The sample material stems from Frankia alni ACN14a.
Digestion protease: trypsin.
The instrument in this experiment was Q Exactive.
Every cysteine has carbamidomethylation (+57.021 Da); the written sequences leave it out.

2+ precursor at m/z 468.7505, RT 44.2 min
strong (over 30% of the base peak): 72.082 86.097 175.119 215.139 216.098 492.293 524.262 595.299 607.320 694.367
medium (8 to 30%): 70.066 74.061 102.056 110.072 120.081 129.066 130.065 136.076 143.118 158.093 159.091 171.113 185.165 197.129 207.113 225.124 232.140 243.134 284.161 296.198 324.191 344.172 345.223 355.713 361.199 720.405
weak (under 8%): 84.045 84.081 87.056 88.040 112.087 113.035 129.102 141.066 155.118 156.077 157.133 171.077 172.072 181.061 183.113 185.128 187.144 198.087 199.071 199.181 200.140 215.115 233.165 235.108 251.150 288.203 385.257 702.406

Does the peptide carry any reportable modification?
No, nothing to report.

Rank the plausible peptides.
ELVAYWR (0.99)

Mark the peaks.
V immonium at 72.08, E-H2O immonium at 84.05, L/I immonium at 86.10, a1 at 102.06, R-NH3 immonium at 112.09, Y immonium at 136.08, int(VA-CO) at 143.12, y1-NH3 at 158.09, W immonium at 159.09, int(VA) at 171.11, y1 at 175.12, int(AY-CO) at 207.11, a2 at 215.14, b2-H2O at 225.12, int(AY) at 235.11, b2 at 243.13, b3-H2O at 324.19, y2-NH3 at 344.17, y2 at 361.20, y3 at 524.26, y4 at 595.30, y5 at 694.37
Looks chimeric with: TNIDFLGR, 2+, precursor 468.25. Ions: b2 at 216.10, y2 at 232.14, y3 at 345.22, y4 at 492.29, y5 at 607.32, y6 at 720.41